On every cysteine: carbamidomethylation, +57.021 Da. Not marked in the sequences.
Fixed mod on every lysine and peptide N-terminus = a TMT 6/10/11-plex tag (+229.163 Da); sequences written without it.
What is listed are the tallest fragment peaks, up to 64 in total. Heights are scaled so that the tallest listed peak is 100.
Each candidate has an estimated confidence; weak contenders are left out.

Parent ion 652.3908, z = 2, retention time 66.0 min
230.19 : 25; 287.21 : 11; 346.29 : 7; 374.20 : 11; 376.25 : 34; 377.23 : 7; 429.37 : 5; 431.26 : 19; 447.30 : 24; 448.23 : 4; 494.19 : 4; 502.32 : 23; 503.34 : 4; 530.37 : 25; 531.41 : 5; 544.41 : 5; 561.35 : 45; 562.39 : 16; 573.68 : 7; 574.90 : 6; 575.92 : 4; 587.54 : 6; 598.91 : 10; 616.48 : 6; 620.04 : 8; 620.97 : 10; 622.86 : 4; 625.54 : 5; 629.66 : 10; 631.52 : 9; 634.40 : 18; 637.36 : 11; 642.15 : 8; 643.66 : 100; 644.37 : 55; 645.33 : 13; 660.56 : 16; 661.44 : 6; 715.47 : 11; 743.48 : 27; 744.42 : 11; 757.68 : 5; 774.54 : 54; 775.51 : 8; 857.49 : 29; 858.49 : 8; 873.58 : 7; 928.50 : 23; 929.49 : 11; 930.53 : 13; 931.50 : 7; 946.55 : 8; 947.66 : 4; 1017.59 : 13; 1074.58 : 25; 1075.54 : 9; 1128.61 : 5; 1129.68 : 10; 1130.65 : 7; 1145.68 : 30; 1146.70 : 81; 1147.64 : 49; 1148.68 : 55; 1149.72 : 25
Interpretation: GSGVNVNAK
Confidence: 99%
Other possibilities: nothing close
Mods: only the fixed ones | Elemental formula: C50[13C]8H100N14[15N]2O17 | Calculated monoisotopic mass: 1302.7661 Da | Explained intensity: 58% | Cleavages seen: 8 of 8 | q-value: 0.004 | Protein match: Neuroblast differentiation-associated protein AHNAK (AHNAK, Q09666) | Protein positions: 255-263 | Measured neutral mass: 1302.767 Da | Termini: one end was not made by the enzyme
Fragment ions: 643.66 is precursor-H2O 2+, 644.37 is b5, 774.54 is y5, 561.35 is y3, 376.25 is y1, 857.49 is b7, 743.48 is b6, 530.37 is b4, 447.30 is y2, 502.32 is a4, 928.50 is b8, 431.26 is b3, 562.39 is y3 M+1, 660.56 is y4, 645.33 is b5 M+1, 930.53 is y7, 1017.59 is y8, 374.20 is b2, 287.21 is b1, 715.47 is a6, 744.42 is b6 M+1, 929.49 is b8 M+1, 858.49 is b7 M+1, 775.51 is y5 M+1, 931.50 is y7 M+1, 873.58 is y6, 346.29 is a2, 377.23 is y1 M+1, 661.44 is y4 M+1, 544.41 is y3-NH3, 531.41 is b4 M+1, 429.37 is y2-H2O, 448.23 is y2 M+1

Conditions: Organism: Homo sapiens. Protein digestion was performed with trypsin. Data were collected with CID fragmentation on Orbitrap Fusion. Low-resolution MS/MS; allow 0.5 m/z on fragment masses.